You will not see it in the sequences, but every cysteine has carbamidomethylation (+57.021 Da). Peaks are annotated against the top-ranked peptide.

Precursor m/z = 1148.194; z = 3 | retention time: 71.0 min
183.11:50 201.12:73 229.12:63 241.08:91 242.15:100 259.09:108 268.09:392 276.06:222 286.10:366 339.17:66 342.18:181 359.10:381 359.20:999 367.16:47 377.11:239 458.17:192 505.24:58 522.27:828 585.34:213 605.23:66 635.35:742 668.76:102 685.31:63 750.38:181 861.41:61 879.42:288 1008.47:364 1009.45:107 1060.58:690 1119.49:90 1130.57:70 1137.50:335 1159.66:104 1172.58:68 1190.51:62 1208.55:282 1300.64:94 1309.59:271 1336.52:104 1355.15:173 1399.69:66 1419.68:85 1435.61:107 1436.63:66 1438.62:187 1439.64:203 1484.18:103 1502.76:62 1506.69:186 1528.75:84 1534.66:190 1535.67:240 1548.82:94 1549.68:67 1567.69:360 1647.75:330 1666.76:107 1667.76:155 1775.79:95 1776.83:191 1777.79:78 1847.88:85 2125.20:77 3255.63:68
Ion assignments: 359.20 [y3] | 522.27 [y4] | 635.35 [y5] | 359.10 [b3-H2O] | 1008.47 [y8] | 1567.69 [y13] | 1137.50 [y9] | 1647.75 [b14] | 879.42 [y7] | 1208.55 [y10] | 1309.59 [y11] | 1535.67 [b13+i] | 377.11 [b3] | 276.06 [b2] | 458.17 [b4-H2O] | 1534.66 [b13] | 1438.62 [y12] | 750.38 [y6] | 342.18 [y3-NH3] | 1355.15 [y23^2] | 1667.76 [y14+i] | 259.09 [int. EE] | 1435.61 [b12] | 1666.76 [y14] | 1336.52 [b11] | 1484.18 [y25^2] | 668.76 [b11^2] | 241.08 [int. EE-H2O] | 1119.49 [y9-H2O] | 1419.68 [y24^2] | 1777.79 [y15-H2O] | 201.12 [int. TV] | 1549.68 [y13-H2O] | 605.23 [b5] | 229.12 [int. VE] | 1190.51 [y10-H2O] | 861.41 [y7-H2O] | 505.24 [y4-NH3] | 183.11 [int. TV-H2O]
Candidates:
  DCTVEESEETRVVLQ[Deamidated]VEETAEEEDIYPSR	55%
  DCTVEESEETRVVLQVEETAEEEDIYPSR at M+1	35%
The 1 Da shift has two readings: isotope or deamidation.
Source protein: Paraflagellar rod protein (LMXM_07_0310, E9AL41) | Position in protein: 270-298 | Observed mass: 3441.560 Da

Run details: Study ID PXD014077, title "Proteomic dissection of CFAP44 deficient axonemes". This sample is of Leishmania mexicana MHOM/GT/2001/U1103 origin. The sample: strain: MHOM/GT/2001/U1103 Cas9 T7; material: flagellar skeletons (axonemes) of promastigotes; genotype: parental (Cas9 T7); extract: detergent- and salt-insoluble flagellar skeleton fraction. Proteolysis was carried out with trypsin. Acquisition: HCD on Q Exactive.